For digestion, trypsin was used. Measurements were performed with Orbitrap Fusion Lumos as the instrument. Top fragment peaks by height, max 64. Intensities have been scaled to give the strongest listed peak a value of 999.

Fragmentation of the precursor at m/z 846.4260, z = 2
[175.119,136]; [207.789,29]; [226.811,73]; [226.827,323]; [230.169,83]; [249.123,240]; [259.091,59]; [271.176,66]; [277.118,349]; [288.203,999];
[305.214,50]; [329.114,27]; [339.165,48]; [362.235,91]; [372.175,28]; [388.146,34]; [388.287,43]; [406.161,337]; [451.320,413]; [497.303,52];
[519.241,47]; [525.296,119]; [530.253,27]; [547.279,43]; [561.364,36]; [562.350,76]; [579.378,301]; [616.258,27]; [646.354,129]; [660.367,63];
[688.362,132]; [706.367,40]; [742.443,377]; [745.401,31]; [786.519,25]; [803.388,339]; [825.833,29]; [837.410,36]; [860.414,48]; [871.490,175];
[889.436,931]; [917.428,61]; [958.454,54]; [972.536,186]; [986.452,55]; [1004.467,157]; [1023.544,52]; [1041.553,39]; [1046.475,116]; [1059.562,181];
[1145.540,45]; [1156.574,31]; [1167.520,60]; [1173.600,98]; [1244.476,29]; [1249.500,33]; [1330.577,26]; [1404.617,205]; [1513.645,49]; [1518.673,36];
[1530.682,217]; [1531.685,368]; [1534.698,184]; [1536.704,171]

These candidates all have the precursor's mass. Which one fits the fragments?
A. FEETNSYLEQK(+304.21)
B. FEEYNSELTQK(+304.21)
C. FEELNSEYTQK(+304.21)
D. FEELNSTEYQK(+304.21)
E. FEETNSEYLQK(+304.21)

D; FEELNSTEYQK(+304.21). A count of matched b and y ions gives 4 for A, 4 for B, 8 for C, 10 for D and 4 for E.

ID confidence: almost certain, 99%
Matched peaks:
249.12,a2
277.12,b2
305.21,whole tag
372.18,internal EEL
388.15,b3-H2O
406.16,b3
451.32,y1
519.24,b4
561.36,y2-H2O
562.35,y2-NH3
579.38,y2
616.26,b5-NH3
742.44,y3
837.41,precursor-H2O++
871.49,y4
972.54,y5
1041.55,y6-H2O
1059.56,y6
1156.57,y7-NH3
1173.60,y7